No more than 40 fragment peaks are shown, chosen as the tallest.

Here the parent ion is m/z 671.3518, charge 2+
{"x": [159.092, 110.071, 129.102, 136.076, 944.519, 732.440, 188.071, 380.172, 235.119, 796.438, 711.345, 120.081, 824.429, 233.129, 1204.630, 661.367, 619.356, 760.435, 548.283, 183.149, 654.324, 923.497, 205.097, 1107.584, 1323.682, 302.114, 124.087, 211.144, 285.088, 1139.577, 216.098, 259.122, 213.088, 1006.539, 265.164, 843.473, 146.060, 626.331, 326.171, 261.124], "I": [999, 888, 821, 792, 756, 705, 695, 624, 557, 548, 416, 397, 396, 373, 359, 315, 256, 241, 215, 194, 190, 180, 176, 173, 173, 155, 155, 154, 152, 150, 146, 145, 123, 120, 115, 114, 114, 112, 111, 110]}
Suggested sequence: HPYPDLPSRFL
Confidence: very strong, 99%
PTMs: none | Molecular formula: C64H92N16O16 | Theoretical neutral mass: 1340.6877 Da | Matched intensity: 49% | Bond coverage: 5 of 10
What each peak is:
y5	619.36
y6	732.44
y8	944.52
y9	1107.58
y10	1204.63
b2	235.12
b3-H2O	380.17
int(LP-CO)	183.15
int(LP)	211.14
int(PD)	213.09
int(PY-CO)	233.13
int(PY)	261.12
int(PDL)	326.17
imm(H)	110.07
imm(F)	120.08
imm(Y)	136.08

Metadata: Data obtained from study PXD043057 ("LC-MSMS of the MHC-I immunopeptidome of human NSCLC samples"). Derived from Homo sapiens. The sample: material: lung tumor tissue; clinical group: non-small cell lung carcinoma; extract: MHC class I immunoprecipitation (W6/32), eluted peptides. Prep note: protease digestion skipped. The experiment used orbitrap as its mass spectrometer.